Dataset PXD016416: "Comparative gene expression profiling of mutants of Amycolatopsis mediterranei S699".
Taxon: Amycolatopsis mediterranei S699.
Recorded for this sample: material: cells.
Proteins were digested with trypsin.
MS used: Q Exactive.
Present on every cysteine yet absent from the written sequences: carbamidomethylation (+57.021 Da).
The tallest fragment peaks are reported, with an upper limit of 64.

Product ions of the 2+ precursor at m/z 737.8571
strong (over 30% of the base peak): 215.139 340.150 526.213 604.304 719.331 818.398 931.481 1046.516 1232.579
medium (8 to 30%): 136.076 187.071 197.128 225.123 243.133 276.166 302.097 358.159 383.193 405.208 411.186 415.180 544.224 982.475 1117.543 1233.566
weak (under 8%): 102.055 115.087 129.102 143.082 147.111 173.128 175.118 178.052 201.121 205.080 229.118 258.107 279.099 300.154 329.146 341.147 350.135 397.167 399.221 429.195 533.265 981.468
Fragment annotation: a1+ 102.055, y1+ 175.118, internal DA 187.071, internal LD-CO 201.121, a2+ 215.139, b2-H2O+ 225.123, internal LD 229.118, b2+ 243.133, internal QE 258.107, y2+ 276.166, internal LDA 300.154, internal DAD 302.097, internal AQE 329.146, b3-H2O+ 340.150, b3+ 358.159, internal ADLV 399.221, y3+ 405.208, b4-H2O+ 411.186, internal LDAD 415.180, b4+ 429.195, b5-H2O+ 526.213, y4+ 533.265, b5+ 544.224, y5+ 604.304, y6+ 719.331, y7+ 818.398, y8+ 931.481, y9+ 1046.516, y10+ 1117.543, y11+ 1232.579
Suggested sequence: ELDADLVDAQETR
Assignment confidence: 0.99
Elemental formula: C60H99N17O26
Calculated mass: 1473.6947 Da
Error: +3.3 ppm
Backbone bonds with an ion: 11 of 12
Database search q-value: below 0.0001
Protein's organism: Amycolatopsis mediterranei
Neutral mass: 1473.700 Da
Order not fixed by the main ion series: E1-L2